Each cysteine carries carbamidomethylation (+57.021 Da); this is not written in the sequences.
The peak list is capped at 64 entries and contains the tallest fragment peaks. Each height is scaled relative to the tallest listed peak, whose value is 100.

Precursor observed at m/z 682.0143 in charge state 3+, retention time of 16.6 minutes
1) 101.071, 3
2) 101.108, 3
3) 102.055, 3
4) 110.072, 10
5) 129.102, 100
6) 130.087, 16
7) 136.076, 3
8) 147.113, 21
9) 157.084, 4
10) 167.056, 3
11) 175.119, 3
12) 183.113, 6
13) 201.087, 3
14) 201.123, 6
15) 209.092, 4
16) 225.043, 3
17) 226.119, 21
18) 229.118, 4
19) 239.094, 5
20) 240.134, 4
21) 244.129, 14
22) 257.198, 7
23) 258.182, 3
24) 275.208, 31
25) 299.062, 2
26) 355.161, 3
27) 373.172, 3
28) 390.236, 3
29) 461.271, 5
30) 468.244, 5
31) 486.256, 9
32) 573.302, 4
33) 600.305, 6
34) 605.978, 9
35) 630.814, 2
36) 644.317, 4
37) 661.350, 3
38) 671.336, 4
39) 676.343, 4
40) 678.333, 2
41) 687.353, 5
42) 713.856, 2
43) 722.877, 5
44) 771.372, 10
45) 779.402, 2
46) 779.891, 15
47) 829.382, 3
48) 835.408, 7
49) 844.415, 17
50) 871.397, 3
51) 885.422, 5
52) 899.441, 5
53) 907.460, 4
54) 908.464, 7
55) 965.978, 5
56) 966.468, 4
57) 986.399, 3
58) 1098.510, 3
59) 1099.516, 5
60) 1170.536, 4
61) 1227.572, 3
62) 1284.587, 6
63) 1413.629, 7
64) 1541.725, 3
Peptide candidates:
#1 LDKENAIDRAEQAEADKK (0.50)
#2 LDKENALDRAEQAEADKK (0.50)
The I/L forms fit the peaks equally well.
Peaks accounted for, assuming the first: 101.071 (Q immonium); 101.108 (K immonium); 102.055 (E immonium); 129.102 (y1-H2O); 130.087 (y1-NH3); 147.113 (y1); 201.087 (int. AE); 201.123 (a2); 229.118 (b2); 244.129 (int. DK); 257.198 (y2-H2O); 258.182 (y2-NH3); 275.208 (y2); 355.161 (int. DKE-H2O); 373.172 (int. DKE); 390.236 (y3); 461.271 (y4); 468.244 (b4-H2O); 486.256 (b4); 573.302 (y10++); 600.305 (b5); 605.978 (y16+++); 630.814 (y11++); 644.317 (y17+++); 661.350 (y6); 671.336 (b6); 676.343 (prec-NH3+++); 687.353 (y12++); 722.877 (y13++); 779.891 (y14++); 835.408 (y15-H2O++); 844.415 (y15++); 885.422 (b16++); 899.441 (b8); 908.464 (y16++); 965.978 (y17++)

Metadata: The sample under study is from Homo sapiens. Recorded for this sample: material: breast tissue section, tumor-distant; clinical group: breast adenocarcinoma; method: label-free LC-MS/MS, Q Exactive. The proteins underwent trypsin digestion. Spectra were acquired by HCD fragmentation.